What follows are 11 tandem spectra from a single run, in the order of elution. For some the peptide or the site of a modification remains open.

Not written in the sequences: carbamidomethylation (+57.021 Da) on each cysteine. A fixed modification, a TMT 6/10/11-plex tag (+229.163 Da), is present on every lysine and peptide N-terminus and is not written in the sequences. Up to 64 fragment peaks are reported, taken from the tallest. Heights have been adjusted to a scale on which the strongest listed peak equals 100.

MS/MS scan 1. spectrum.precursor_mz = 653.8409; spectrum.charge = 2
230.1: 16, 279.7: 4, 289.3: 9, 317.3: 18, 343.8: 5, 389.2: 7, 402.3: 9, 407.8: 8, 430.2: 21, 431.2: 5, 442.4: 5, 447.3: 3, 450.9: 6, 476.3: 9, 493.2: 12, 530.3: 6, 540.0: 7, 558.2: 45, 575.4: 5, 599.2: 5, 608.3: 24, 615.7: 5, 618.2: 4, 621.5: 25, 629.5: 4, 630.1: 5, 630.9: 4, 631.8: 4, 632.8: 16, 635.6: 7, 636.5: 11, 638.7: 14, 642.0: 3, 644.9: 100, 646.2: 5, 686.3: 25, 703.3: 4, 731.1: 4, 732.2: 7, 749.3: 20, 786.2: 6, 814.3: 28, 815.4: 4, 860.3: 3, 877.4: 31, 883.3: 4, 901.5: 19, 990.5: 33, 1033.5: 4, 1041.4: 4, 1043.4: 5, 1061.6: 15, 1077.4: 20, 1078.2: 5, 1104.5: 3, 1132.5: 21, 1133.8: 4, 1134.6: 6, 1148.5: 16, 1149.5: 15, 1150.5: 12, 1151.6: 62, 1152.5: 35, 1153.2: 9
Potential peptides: {"SLQQQSCAR": "99%"}
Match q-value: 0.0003
Ions assigned: 493.2 -> y4+, 749.3 -> y6+, 877.4 -> y7+, 990.5 -> y8+, 317.3 -> b1+, 430.2 -> b2+, 558.2 -> b3+, 686.3 -> b4+, 814.3 -> b5+, 901.5 -> b6+, 1061.6 -> b7+, 1132.5 -> b8+, 389.2 -> y3-NH3+, 732.2 -> y6-NH3+, 860.3 -> y7-NH3+, 883.3 -> b6-H2O+, 1043.4 -> b7-H2O+, 289.3 -> a1+, 402.3 -> a2+, 530.3 -> a3+, 1033.5 -> a7+, 1104.5 -> a8+, 644.9 -> prec-H2O++, 431.2 -> b2+ isotope, 815.4 -> b5+ isotope

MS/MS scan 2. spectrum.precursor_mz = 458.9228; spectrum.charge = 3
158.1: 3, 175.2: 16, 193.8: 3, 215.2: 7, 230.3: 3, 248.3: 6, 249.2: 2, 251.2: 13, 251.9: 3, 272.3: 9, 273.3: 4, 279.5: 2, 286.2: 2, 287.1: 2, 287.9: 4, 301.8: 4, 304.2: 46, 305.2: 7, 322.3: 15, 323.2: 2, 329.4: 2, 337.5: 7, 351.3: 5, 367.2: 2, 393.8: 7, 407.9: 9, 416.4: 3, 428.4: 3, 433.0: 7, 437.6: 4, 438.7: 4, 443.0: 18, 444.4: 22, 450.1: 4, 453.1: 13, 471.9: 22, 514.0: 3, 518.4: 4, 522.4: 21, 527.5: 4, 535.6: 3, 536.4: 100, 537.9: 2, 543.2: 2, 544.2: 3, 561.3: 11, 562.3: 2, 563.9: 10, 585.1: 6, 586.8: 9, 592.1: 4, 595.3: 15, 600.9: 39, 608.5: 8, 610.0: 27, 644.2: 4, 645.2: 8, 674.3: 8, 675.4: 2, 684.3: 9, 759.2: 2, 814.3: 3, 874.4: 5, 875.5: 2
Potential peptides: {"RDTVIQEER": "99%"}
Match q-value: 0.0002
Ions assigned: 175.2 -> y1+, 304.2 -> y2+, 561.3 -> y4+, 674.3 -> y5+, 874.4 -> y7+, 251.2 -> b2++, 351.3 -> b4++, 407.9 -> b5++, 471.9 -> b6++, 536.4 -> b7++, 600.9 -> b8++, 272.3 -> y4-H2O++, 453.1 -> prec-H2O+++, 562.3 -> y4+ isotope, 675.4 -> y5+ isotope, 875.5 -> y7+ isotope

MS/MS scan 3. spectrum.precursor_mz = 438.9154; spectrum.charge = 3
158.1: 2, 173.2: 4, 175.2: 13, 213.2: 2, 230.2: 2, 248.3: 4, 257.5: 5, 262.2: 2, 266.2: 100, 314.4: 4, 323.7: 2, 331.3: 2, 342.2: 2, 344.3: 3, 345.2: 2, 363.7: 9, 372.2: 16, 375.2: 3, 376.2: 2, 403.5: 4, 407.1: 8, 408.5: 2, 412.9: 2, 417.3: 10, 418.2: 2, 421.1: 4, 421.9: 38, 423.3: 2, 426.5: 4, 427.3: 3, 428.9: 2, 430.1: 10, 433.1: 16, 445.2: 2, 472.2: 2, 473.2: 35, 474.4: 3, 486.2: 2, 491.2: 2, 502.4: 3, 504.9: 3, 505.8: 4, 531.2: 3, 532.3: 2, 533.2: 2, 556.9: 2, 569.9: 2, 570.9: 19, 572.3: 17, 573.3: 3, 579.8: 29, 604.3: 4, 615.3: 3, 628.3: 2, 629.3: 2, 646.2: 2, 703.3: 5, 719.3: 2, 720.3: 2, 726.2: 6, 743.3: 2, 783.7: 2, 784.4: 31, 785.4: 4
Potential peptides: {"NEVPDSLRR": "99%"}
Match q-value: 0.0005
Ions assigned: 175.2 -> y1+, 531.2 -> y4+, 266.2 -> y4++, 743.3 -> y6+, 372.2 -> y6++, 421.9 -> y7++, 344.3 -> b1+, 473.2 -> b2+, 572.3 -> b3+, 784.4 -> b5+, 570.9 -> b8++, 445.2 -> a2+, 433.1 -> prec-H2O+++, 474.4 -> b2+ isotope, 573.3 -> b3+ isotope, 785.4 -> b5+ isotope

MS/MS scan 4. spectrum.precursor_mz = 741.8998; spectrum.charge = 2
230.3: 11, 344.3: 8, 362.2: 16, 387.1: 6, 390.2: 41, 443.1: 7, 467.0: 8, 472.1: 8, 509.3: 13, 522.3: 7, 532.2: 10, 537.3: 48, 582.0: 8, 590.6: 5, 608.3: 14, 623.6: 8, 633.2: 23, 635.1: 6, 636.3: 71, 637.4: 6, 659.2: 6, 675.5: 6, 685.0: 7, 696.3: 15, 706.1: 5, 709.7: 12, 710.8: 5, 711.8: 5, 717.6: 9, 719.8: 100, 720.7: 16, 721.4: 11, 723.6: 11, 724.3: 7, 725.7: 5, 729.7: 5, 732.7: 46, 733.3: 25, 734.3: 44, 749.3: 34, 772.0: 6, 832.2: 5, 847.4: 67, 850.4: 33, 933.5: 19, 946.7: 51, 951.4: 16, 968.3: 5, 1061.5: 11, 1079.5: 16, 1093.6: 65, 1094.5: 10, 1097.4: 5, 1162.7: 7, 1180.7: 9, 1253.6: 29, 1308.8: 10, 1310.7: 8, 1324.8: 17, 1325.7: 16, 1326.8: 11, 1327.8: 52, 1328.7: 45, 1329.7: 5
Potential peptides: {"CFVLTTQTQR": "99%"}
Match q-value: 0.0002
Ions assigned: 532.2 -> y4+, 633.2 -> y5+, 734.3 -> y6+, 847.4 -> y7+, 946.7 -> y8+, 1093.6 -> y9+, 390.2 -> b1+, 537.3 -> b2+, 636.3 -> b3+, 749.3 -> b4+, 850.4 -> b5+, 951.4 -> b6+, 1079.5 -> b7+, 1180.7 -> b8+, 1308.8 -> b9+, 387.1 -> y3-NH3+, 832.2 -> b5-H2O+, 933.5 -> b6-H2O+, 1061.5 -> b7-H2O+, 1162.7 -> b8-H2O+, 362.2 -> a1+, 509.3 -> a2+, 608.3 -> a3+, 721.4 -> a4+, 732.7 -> prec-H2O++, 637.4 -> b3+ isotope, 1094.5 -> y9+ isotope

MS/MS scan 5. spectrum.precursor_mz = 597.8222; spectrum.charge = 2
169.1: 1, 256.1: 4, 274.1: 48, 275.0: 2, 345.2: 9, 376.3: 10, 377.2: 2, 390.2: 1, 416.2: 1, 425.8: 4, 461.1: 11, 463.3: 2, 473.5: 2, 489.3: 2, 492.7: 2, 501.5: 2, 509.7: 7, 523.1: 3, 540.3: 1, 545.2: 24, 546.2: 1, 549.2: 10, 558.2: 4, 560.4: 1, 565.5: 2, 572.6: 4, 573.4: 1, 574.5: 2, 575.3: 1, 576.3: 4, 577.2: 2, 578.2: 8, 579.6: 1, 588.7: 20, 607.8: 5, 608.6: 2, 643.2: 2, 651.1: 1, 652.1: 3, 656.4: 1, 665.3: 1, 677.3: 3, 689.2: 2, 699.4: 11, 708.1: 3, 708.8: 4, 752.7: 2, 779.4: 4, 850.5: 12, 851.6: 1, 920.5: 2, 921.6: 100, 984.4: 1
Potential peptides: {"YFPAAAAPAS": "99%"}
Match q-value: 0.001
Ions assigned: 274.1 -> y3+, 345.2 -> y4+, 558.2 -> y7+, 779.4 -> b5+, 850.5 -> b6+, 921.6 -> b7+, 256.1 -> y3-H2O+, 588.7 -> prec-H2O++, 851.6 -> b6+ isotope

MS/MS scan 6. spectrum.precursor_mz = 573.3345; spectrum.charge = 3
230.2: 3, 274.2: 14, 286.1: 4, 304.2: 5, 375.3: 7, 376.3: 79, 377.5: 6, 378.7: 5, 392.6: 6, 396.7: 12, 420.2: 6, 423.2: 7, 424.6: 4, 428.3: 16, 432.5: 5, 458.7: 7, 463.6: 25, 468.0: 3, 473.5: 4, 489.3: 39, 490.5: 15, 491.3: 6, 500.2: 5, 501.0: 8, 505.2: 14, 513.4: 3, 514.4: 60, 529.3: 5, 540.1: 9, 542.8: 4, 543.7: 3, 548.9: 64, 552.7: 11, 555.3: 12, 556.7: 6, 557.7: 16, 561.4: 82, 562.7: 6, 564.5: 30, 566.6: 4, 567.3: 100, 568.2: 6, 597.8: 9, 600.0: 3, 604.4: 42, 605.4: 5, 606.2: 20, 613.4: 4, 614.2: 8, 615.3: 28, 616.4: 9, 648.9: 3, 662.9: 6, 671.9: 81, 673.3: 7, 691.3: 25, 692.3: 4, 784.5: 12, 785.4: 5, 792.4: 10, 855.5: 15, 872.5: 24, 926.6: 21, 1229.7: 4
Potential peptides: {"LWSPAAATSDLK": "99%"}
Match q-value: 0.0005
Ions assigned: 376.3 -> y1+, 489.3 -> y2+, 604.4 -> y3+, 691.3 -> y4+, 792.4 -> y5+, 396.7 -> y5++, 432.5 -> y6++, 468.0 -> y7++, 529.3 -> b2+, 784.5 -> b5+, 855.5 -> b6+, 428.3 -> b6++, 926.6 -> b7+, 463.6 -> b7++, 514.4 -> b8++, 557.7 -> b9++, 1229.7 -> b10+, 615.3 -> b10++, 671.9 -> b11++, 542.8 -> y9-H2O++, 548.9 -> b9-H2O++, 662.9 -> b11-H2O++, 567.3 -> prec-H2O+++, 377.5 -> y1+ isotope, 490.5 -> y2+ isotope, 605.4 -> y3+ isotope, 692.3 -> y4+ isotope, 785.4 -> b5+ isotope

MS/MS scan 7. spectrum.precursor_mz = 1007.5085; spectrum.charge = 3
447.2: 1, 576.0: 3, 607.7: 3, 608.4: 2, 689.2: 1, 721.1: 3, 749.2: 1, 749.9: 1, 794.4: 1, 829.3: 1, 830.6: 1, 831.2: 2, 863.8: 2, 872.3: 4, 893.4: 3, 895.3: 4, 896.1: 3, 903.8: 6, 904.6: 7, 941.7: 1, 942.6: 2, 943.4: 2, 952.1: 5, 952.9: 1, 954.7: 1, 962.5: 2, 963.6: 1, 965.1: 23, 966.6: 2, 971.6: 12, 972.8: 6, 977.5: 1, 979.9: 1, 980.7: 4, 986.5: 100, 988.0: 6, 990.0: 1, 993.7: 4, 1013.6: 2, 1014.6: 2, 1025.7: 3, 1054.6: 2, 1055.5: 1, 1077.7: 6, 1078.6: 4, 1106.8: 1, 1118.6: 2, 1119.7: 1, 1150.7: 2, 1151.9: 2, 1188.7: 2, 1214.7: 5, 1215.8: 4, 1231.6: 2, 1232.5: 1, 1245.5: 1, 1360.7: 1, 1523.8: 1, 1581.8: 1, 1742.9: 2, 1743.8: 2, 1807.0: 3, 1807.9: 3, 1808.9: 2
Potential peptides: {"FGM(ox)NVVLAHPEGYELM(ox)PEVIETAGR": "90%"}
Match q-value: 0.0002
Ions assigned: 971.6 -> y9+, 1523.8 -> y13+, 1807.0 -> y16+, 893.4 -> b6+, 1077.7 -> b8+, 721.1 -> b11++, 952.1 -> b15++, 1025.7 -> b16++, 1078.6 -> b8+ isotope, 1807.9 -> y16+ isotope

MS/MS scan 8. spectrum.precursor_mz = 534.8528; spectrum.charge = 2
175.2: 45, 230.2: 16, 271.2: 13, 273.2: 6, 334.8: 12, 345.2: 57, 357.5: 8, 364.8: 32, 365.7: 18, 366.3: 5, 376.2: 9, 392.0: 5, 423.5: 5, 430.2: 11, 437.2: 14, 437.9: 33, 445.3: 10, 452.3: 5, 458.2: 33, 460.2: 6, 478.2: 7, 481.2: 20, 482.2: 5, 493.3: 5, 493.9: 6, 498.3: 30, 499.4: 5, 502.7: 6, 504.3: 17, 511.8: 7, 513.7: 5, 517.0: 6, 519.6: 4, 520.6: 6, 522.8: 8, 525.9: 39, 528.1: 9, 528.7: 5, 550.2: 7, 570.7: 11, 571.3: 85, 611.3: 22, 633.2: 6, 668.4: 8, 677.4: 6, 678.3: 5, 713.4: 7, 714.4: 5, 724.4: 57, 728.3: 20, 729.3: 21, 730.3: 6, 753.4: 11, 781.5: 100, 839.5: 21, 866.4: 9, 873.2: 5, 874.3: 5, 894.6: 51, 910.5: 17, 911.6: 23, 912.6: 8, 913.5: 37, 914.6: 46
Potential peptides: {"DILPLLR": "50%", "DLIPLIR": "50%"}
I/L variants: identical fragment masses.
Ions assigned (best match): 175.2 -> y1+, 498.3 -> y4+, 611.3 -> y5+, 724.4 -> y6+, 345.2 -> b1+, 458.2 -> b2+, 571.3 -> b3+, 668.4 -> b4+, 781.5 -> b5+, 894.6 -> b6+, 271.2 -> y2-NH3+, 481.2 -> y4-NH3+, 430.2 -> a2+, 525.9 -> prec-H2O++, 482.2 -> y4-NH3+ isotope, 499.4 -> y4+ isotope

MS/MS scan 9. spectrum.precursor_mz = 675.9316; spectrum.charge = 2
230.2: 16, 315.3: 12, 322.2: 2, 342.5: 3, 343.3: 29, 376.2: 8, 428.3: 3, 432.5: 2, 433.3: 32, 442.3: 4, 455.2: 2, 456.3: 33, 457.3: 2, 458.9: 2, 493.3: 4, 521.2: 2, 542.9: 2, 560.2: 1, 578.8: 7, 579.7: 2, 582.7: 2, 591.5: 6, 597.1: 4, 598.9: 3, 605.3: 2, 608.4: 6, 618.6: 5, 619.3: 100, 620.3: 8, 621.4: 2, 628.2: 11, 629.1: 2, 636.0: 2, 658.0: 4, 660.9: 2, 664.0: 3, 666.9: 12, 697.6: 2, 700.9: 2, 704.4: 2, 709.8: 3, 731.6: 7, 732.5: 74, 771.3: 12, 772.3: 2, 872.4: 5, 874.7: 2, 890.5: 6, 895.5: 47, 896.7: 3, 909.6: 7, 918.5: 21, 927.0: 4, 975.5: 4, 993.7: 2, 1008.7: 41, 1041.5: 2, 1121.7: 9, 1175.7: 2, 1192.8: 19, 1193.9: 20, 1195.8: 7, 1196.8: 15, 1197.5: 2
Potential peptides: {"LLYLWGK": "99%"}
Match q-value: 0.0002
Ions assigned: 376.2 -> y1+, 433.3 -> y2+, 619.3 -> y3+, 732.5 -> y4+, 895.5 -> y5+, 1008.7 -> y6+, 343.3 -> b1+, 456.3 -> b2+, 918.5 -> b5+, 975.5 -> b6+, 315.3 -> a1+, 428.3 -> a2+, 591.5 -> a3+, 890.5 -> a5+, 666.9 -> prec-H2O++, 457.3 -> b2+ isotope, 620.3 -> y3+ isotope

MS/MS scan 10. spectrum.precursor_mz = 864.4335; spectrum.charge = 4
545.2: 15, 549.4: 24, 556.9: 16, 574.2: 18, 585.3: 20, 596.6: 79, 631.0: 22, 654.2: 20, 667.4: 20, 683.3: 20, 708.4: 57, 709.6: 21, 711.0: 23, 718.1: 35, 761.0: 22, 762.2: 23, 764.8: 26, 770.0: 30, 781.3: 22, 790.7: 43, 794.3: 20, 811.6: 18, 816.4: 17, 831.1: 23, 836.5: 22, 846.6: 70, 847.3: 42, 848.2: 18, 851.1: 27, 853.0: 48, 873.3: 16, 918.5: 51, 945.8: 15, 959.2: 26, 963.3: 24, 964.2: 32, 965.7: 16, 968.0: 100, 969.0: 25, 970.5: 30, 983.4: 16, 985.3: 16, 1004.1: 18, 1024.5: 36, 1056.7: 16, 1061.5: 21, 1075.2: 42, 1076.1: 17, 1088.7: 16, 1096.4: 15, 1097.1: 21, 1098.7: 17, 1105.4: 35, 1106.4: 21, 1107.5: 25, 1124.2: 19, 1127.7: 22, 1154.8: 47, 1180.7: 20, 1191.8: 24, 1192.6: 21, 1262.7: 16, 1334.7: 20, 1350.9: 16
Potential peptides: {"GAETEMDLADATQCLVITDPCLLYTVAVR": "90%"}
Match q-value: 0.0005
Ions assigned: 545.2 -> y5+, 708.4 -> y6+, 1191.8 -> y10+, 596.6 -> y10++, 761.0 -> y13++, 1061.5 -> y18++, 1097.1 -> y19++, 1154.8 -> y20++, 963.3 -> b7+, 1262.7 -> b10+, 918.5 -> b15++, 968.0 -> b16++, 1024.5 -> b17++, 1075.2 -> b18++, 853.0 -> b14-H2O++

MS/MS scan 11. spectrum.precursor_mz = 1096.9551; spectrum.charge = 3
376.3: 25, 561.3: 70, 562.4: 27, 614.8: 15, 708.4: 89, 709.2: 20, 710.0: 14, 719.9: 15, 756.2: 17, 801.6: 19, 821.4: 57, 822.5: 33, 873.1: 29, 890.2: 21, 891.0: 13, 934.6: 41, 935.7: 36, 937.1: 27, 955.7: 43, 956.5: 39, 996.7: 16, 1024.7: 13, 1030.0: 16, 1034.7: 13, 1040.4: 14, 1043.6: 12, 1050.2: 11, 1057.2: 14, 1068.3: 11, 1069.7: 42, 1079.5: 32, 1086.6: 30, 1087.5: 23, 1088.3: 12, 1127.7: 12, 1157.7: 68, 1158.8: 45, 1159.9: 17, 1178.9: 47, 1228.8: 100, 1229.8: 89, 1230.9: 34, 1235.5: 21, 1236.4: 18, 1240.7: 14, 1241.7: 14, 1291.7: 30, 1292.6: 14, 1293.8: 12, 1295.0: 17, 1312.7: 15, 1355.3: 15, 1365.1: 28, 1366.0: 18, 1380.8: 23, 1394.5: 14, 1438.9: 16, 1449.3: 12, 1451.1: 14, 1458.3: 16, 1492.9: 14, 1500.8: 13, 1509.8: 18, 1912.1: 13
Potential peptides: {"QLSQDATLAAPLASSLISDSGVLLFGQK": "99%"}
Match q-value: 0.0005
Ions assigned: 376.3 -> y1+, 561.3 -> y3+, 708.4 -> y4+, 821.4 -> y5+, 934.6 -> y6+, 1492.9 -> y12+, 1086.6 -> b8+, 1157.7 -> b9+, 1228.8 -> b10+, 614.8 -> b10++, 1438.9 -> b12+, 719.9 -> b12++, 1509.8 -> b13+, 955.7 -> b17++, 1291.7 -> b24++, 1365.1 -> b25++, 890.2 -> b16-H2O++, 562.4 -> y3+ isotope, 822.5 -> y5+ isotope, 1087.5 -> b8+ isotope, 1229.8 -> b10+ isotope

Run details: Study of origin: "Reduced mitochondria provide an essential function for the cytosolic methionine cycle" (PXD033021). The sample was taken from Paratrimastix pyriformis. Recorded for this sample: material: cells; tmt channels: differential centrifugation subcellular fractions (LOPIT). Proteins were subjected to digestion with trypsin. Spectra were recorded on Orbitrap Fusion using CID fragmentation. MS2 resolution: low (0.5 m/z tolerance).